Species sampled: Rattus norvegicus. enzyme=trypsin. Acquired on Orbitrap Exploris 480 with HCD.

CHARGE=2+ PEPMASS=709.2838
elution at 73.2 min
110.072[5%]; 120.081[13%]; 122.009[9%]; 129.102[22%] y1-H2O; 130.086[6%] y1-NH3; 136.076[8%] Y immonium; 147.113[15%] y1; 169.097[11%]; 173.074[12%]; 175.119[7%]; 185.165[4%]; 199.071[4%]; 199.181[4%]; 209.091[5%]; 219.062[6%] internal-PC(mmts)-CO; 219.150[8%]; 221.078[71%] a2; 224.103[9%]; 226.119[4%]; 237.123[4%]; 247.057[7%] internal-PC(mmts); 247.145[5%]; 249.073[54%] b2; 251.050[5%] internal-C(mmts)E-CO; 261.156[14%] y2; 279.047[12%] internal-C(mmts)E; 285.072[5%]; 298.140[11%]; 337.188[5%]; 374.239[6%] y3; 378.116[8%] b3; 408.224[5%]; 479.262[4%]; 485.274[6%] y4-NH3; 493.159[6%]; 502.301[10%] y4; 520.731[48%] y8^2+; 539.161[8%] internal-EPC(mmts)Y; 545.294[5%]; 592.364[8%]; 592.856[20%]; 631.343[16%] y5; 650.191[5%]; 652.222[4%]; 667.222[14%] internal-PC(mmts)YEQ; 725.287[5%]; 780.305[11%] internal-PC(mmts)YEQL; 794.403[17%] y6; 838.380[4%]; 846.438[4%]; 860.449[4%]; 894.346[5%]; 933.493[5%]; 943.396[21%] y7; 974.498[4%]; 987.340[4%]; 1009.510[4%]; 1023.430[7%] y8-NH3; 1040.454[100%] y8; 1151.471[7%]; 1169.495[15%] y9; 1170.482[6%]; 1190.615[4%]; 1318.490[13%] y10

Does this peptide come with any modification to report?
Yes. To report: methylthio (MMTS) blocking on C2 and methylthio (MMTS) blocking on C5.

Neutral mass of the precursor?
1416.553 Da; that is (m/z − 1.00728) times 2.

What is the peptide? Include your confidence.
VC(mmts)EPC(mmts)YEQLNK
Assignment confidence: 0.99